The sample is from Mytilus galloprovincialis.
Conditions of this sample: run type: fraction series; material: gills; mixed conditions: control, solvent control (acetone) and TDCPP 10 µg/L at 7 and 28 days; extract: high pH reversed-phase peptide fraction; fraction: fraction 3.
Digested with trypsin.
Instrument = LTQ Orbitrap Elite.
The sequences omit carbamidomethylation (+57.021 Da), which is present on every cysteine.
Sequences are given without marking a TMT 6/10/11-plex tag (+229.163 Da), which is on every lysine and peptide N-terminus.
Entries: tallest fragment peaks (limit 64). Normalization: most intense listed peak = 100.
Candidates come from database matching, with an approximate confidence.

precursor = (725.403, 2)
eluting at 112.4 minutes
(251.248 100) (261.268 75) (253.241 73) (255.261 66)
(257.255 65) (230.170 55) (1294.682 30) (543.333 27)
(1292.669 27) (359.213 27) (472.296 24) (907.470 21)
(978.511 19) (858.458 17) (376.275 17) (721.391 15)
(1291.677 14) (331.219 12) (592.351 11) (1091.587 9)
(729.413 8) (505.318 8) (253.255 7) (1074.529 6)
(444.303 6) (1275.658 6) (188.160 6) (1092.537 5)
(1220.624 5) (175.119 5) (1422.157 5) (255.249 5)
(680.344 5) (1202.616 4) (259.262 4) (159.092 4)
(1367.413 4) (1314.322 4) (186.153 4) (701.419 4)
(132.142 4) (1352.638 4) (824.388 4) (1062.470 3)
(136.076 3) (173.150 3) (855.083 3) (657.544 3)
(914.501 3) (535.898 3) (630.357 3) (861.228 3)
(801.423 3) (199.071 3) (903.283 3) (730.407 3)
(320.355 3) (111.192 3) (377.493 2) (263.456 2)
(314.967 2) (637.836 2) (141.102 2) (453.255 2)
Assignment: ELAWESEK, 99%
Elemental formula: C60[13C]8H106N12[15N]2O20 | Theoretical neutral mass: 1448.7917 Da | Bond coverage: 7 of 7 | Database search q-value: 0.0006 | Source protein: Cilia- and flagella-associated protein 44 (MGAL_10B009366, A0A8B6HGZ8) | Location: 916-923 | Observed mass: 1448.791 Da | Residues whose order the peaks leave open: none
Explained peaks: 159.092 imm. W | 230.170 tag ion | 331.219 a1 | 359.213 b1 | 376.275 y1 | 444.303 a2 | 472.296 b2 | 505.318 y2 | 543.333 b3 | 592.351 y3 | 701.419 a4 | 721.391 y4 | 729.413 b4 | 858.458 b5 | 907.470 y5 | 978.511 y6 | 1074.529 b7 | 1091.587 y7